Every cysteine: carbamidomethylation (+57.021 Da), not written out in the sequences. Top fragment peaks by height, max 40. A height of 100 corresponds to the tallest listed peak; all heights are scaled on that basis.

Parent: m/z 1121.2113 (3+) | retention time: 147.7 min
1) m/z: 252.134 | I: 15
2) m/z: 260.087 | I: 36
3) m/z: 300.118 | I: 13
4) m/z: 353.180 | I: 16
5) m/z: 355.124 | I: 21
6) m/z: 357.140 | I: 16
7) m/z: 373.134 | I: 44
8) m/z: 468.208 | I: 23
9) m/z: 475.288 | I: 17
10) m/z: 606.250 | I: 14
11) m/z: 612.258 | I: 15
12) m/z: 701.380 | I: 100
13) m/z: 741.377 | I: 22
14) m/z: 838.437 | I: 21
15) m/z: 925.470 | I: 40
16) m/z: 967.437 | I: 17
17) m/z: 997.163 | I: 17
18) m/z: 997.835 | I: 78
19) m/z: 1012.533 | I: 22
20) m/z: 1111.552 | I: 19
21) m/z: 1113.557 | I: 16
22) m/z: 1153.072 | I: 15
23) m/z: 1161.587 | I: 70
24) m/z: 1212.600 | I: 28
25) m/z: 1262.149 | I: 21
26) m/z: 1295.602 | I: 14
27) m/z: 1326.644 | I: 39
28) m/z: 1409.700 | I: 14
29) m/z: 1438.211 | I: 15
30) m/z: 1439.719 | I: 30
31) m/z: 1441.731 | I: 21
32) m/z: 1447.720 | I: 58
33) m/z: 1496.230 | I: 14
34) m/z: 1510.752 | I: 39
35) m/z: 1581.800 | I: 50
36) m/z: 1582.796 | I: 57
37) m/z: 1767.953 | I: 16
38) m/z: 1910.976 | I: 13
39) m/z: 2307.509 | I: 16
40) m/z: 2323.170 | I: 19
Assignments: 475.288 is y4 | 701.380 is y6 | 838.437 is y7 | 925.470 is y8 | 1111.552 is y9 | 1212.600 is y10 | 1326.644 is y11 | 1439.719 is y12 | 1510.752 is y13 | 1581.800 is y14 | 1161.587 is y22^2 | 373.134 is b4 | 1153.072 is y22-NH3^2 | 1438.211 is y28-NH3^2 | 355.124 is b4-H2O | 606.250 is b7-H2O | 252.134 is int(GPP) | 260.087 is int(SDG) | 300.118 is int(PSD) | 353.180 is int(PPGT) | 357.140 is int(SDGP) | 468.208 is int(PPGTD) | 1582.796 is y14 iso1
Candidate sequences:
#1 [Acetyl]-ASDGPPGTDSLPSDLGSAIAALNTWSHPELQSK, probable, 90%
Modifications: acetylation on the N-terminus | Elemental formula: C145H225N39O53 | Calculated mass: 3360.6110 Da | Precursor error: +0.3 ppm | Matched intensity: 65% | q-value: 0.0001 | Protein: Splicing factor 3b, subunit 2 (SF3B2, A0A671VAC5) | Protein positions: 2-34 | Protein's organism: Sparus aurata | Observed mass: 3360.612 Da | Residues whose order the peaks leave open: A1-G4, P5-L11, P12-I19, P28-E29, L30-K33

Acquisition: Sample: Sparus aurata. Sample details: material: skin mucus; treatment: hypoxia. Protease for the digest: trypsin. Instrument of acquisition: Q Exactive.